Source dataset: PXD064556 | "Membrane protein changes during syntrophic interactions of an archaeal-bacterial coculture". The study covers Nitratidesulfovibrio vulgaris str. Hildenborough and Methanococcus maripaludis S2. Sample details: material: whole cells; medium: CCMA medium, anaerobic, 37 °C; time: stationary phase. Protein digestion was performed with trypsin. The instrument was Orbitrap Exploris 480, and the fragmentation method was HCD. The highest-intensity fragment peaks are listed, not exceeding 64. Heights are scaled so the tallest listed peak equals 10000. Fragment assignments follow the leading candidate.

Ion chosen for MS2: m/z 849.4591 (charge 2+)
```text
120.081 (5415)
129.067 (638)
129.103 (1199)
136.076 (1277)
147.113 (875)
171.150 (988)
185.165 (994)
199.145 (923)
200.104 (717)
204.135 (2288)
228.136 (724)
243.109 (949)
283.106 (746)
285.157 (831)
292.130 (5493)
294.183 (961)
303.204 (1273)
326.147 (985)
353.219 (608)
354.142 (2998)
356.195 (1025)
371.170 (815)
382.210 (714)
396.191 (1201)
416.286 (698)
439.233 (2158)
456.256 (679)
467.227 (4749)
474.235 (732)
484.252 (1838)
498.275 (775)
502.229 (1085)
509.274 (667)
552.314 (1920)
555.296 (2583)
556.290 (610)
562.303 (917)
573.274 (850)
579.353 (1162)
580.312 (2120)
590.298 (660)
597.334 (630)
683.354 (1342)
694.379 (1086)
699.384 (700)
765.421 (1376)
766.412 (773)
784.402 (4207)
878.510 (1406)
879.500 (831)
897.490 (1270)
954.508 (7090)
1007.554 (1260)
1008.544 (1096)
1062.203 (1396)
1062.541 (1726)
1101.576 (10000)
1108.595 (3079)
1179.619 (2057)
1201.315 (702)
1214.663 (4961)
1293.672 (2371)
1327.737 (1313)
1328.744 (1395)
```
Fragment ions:
147.113	y1 +K
294.183	y2 +F
498.275	y4 +GF
555.296	y5 +G
683.354	y6 +Q
784.402	y7 +T
897.490	y8 +I
954.508	y9 +G
1101.576	y10 +F
1214.663	y11 +L
1327.737	y12 +L
129.067	b2 +GA
200.104	b3 +A
371.170	b5 +GN
484.252	b6 +L
597.334	b7 +L
129.103	y1-H2O
354.142	b5-NH3
467.227	b6-NH3
580.312	b7-NH3
456.256	a6
228.136	int NL
243.109	int AGN
285.157	int GNL
356.195	int AGNL
120.081	F immonium
1328.744	y12 isotope
Possible peptides: {"GAAGNLLFGITQGGFFK": "very strong"}
Modified residues: none
Elemental formula: C80H120N20O21
Calculated mass: 1696.8937 Da
Backbone bonds with an ion: 13 of 16
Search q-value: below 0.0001
Taxon: Nitratidesulfovibrio vulgaris
Neutral mass: 1696.904 Da